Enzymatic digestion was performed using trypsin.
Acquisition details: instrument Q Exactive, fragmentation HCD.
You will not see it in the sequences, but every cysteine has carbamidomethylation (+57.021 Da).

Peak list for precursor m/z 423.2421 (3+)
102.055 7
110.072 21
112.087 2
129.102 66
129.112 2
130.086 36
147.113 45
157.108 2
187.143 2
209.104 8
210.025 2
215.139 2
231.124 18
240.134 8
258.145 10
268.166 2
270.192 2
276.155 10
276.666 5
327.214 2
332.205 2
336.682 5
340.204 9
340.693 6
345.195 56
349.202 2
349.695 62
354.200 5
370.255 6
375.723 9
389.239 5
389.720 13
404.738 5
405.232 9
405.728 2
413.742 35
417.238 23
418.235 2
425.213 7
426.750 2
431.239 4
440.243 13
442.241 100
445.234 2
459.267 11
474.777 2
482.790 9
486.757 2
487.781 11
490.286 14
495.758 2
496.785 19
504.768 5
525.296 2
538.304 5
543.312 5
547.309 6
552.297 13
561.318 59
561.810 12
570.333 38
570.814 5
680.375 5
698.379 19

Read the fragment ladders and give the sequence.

The precursor at m/z 423.2421, charge 3+, has a neutral mass of 1266.704 Da.

The y ions, taken from the C-terminus, build up from water plus a proton (19.018):
y1 147.113: +128.095 = K
y2 276.155: +129.042 = a mass that would fit E
y3 389.239: +113.084 = L/I
y4 490.286: +101.047 = T
y5 561.318: +71.032 = A
y6 698.379: +137.061 = H
Gap from the last y ion to MH+: 569.33 = an open gap

b series, reading in from the N-terminus, initial value a proton (1.007):
b2 270.192: +269.185 = maybe L/I + R; order not shown
b3 327.214: +57.022 = G
b4 442.241: +115.027 = D
b5 570.333: +128.092 = K

The steps fix [269.185 Da]GDKHATL[129.042 Da]K, where a mass stands for residues that they leave open. I and L are not distinguished.

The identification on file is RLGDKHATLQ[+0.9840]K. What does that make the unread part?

Gap 269.185 -> RL (269.185)
Gap 129.042 -> Q[+0.9840] (129.043)
Total: 1266.704 Da calculated, 1266.704 Da from the precursor.

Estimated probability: 99%
Ion assignments: immonium H 110.072 | immonium R-NH3 112.087 | y1-H2O 129.102 | a1 129.112 | y1-NH3 130.086 | y1 147.113 | TL-CO internal 187.143 | HA internal 209.104 | TL internal 215.139 | y2-H2O 258.145 | b2 270.192 | y2 276.155 | b5-H2O^2 276.666 | b3 327.214 | y6-H2O^2 340.693 | b6-H2O^2 345.195 | y6^2 349.695 | b6^2 354.200 | y3 389.239 | b7^2 389.720 | y7-H2O^2 404.738 | y7-NH3^2 405.232 | y7^2 413.742 | precursor-H2O^3 417.238 | b4-NH3 425.213 | b8-H2O^2 431.239 | b8^2 440.243 | b4 442.241 | b9-H2O^2 487.781 | y4 490.286 | b9^2 496.785 | y5-H2O 543.312 | b10-H2O^2 552.297 | y5 561.318 | b5 570.333 | y6-H2O 680.375 | y6 698.379